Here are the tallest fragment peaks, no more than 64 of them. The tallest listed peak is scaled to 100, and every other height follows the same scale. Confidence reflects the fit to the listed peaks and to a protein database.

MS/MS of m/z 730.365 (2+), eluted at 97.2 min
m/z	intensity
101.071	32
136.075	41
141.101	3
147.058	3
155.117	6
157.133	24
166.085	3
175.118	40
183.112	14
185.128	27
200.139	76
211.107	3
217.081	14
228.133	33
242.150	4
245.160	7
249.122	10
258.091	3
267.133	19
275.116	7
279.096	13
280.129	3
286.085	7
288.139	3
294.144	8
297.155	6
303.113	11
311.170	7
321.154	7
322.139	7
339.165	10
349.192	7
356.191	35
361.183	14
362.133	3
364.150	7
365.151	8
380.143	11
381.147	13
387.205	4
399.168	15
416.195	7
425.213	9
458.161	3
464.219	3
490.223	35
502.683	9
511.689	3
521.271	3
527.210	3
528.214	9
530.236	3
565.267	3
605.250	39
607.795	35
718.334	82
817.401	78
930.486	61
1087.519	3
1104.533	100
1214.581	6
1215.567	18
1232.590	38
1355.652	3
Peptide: NLQC(+71.04)LVIDEADR [highly likely, 90%]
Mods: propionamide on C4; Share of listed intensity explained: 69%; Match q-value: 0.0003; Protein match: ATP-dependent RNA helicase DDX18 (Ddx18, Q8K363); Residues: 316-327; Organism: Mus musculus
Ions assigned:
175.118 y1
361.183 y3
490.223 y4
605.250 y5
718.334 y6
817.401 y7
930.486 y8
1104.533 y9
1232.590 y10
228.133 b2
356.191 b3
530.236 b4
1214.581 y10-H2O
1215.567 y10-NH3
607.795 y10-H2O 2+
211.107 b2-NH3
339.165 b3-NH3
200.139 a2
242.150 int(LQ)
275.116 int(QC(+71.04)-CO)
303.113 int(QC(+71.04))
387.205 int(C(+71.04)LV)
416.195 int(LQC(+71.04))
101.071 immonium Q

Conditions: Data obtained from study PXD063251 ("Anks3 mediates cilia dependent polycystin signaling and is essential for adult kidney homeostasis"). Sampled organism(s): Mus musculus. Recorded for this sample: strain: Pkd1 flox/flox; Pax8rtTA; TetOCre; material: primary kidney cell culture; extract: anti-Anks3 immunoprecipitate, 75 kDa gel band. Enzyme: trypsin. Run on Q Exactive Plus.